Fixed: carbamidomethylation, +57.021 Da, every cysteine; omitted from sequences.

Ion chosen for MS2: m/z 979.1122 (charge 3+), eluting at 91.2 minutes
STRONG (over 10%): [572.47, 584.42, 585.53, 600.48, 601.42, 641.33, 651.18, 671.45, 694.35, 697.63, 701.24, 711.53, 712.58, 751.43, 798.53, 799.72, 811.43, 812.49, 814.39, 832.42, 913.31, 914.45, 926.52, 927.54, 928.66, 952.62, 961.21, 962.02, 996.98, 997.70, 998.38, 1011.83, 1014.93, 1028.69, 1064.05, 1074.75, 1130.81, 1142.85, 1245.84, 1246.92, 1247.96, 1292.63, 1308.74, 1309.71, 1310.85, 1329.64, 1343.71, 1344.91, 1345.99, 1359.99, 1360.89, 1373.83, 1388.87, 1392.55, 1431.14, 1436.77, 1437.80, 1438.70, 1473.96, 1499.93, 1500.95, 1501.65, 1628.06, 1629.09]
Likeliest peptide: FVPQGAAGWNTTLGVQPTIADCPNCNF (prob. 90%)
Modifications: only the fixed ones
Formula: C129H191N35O40S2
Monoisotopic mass: 2934.3429 Da
Precursor error: -9.6 ppm
Bond coverage: 12 of 26
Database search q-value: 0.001
Protein match: Type IV major pilin protein PilA (pilA, Q59589)
Protein's organism: Myxococcus xanthus
Peptide ends: one end was not made by the enzyme
Fragment ions: 1308.74 = y11; 1309.71 = y11 13C; 1436.77 = y12; 1437.80 = y12 13C; 914.45 = b9; 926.52 = y7; 1499.93 = b15; 651.18 = y5; 811.43 = y6; 997.70 = y8; 1628.06 = b16; 961.21 = b19-H2O²⁺; 1343.71 = b13; 711.53 = b8-NH3; 572.47 = a6; 701.24 = b14²⁺; 1629.09 = b16 13C; 1500.95 = b15 13C; 812.49 = y6 13C; 1028.69 = b10; 600.48 = b6; 671.45 = b7

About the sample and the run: The sample originates from Myxococcus xanthus DK 1622. Colony cells at interaction zone scraped from CTT agar, sonicated in PBS, reduced/alkylated, filter desalted, trypsin in-solution digest, ZipTip C18; nano-LC C18 (Reprosil) 120 min gradient, LTQ Orbitrap Velos Pro, DDA top10 CID. Experimental condition: strain: DK1622; material: colony cells from interaction zone; medium: CTT agar (1.5%); pairing: wild type with wild type (non-boundary); genotype: wild type. The proteins were cleaved with trypsin. Spectra were acquired by CID fragmentation; the instrument was LTQ Orbitrap Velos. Low-resolution MS/MS; allow 0.5 m/z on fragment masses.